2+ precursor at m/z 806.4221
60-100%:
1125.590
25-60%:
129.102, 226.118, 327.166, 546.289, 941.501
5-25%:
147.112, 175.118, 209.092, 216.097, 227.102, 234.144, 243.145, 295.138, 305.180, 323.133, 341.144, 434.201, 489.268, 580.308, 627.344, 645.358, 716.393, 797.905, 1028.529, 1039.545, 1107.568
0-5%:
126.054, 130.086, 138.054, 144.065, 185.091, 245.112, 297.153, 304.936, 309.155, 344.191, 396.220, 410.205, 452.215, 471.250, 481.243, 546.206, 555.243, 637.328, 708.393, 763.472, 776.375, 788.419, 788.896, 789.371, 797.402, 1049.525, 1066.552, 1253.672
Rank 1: [+42.0106]-TTNKPSPQAVGPSASK
Assignment confidence: secure, 99%
Monoisotopic mass: 1610.8264 Da
Matched intensity: 79%
Cleavages seen: 13 of 15
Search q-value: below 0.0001
Observed mass: 1610.830 Da
Order not shown by the fragments: P7-Q8, P12-S13
Ions assigned: y1-H2O = 129.102, y1-NH3 = 130.086, b1 = 144.065, y1 = 147.112, internal PS = 185.091, internal TN = 216.097, internal PQ = 226.118, b2-H2O = 227.102, y2 = 234.144, internal NK = 243.145, b2 = 245.112, internal PQA = 297.153, y3 = 305.180, b3-H2O = 341.144, internal TNK = 344.191, internal PQAV = 396.220, internal PSPQ = 410.205, y10^2 = 471.250, y5 = 489.268, y6 = 546.289, internal PSPQAV = 580.308, y13^2 = 627.344, y7 = 645.358, y8 = 716.393, parent-H2O^2 = 797.402, parent-NH3^2 = 797.905, y10 = 941.501, y11 = 1028.529, b10-NH3 = 1049.525, b10 = 1066.552, y12-H2O = 1107.568, y12 = 1125.590, y13 = 1253.672

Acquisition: Origin (species): Dreissena polymorpha. The proteins underwent trypsin digestion. Measurements were performed with Q Exactive as the instrument.